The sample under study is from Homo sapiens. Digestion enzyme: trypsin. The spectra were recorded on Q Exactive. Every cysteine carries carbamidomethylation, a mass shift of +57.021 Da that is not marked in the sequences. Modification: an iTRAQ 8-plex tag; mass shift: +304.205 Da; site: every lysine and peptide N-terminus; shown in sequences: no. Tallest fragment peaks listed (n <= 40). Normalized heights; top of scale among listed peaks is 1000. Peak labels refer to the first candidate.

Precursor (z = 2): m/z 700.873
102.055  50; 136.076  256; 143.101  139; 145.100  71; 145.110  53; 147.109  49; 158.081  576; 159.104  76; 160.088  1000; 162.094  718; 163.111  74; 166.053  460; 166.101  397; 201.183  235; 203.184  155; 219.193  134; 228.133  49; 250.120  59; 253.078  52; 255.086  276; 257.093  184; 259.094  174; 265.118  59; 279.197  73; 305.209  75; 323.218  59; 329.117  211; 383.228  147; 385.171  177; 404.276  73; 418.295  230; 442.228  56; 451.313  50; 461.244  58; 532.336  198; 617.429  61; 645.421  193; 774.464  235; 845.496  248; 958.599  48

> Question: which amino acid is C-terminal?
Methionine, M.

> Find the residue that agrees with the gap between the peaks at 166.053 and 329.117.
The spacing of 163.064 matches tyrosine (Y), whose residue mass is 163.063.

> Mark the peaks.
166.05 [y1]; 136.08 [immonium Y]; 845.50 [b5]; 774.46 [b4]; 418.30 [b1]; 329.12 [y2]; 532.34 [b2]; 645.42 [b3]; 305.21 [tag ion]; 617.43 [a3]; 265.12 [y2-CH4SO]; 102.06 [immonium E]; 958.60 [b6]

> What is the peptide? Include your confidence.
LNLEAINYM(ox)
Chance of being right: 99%

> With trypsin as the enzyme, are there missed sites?
Zero missed sites.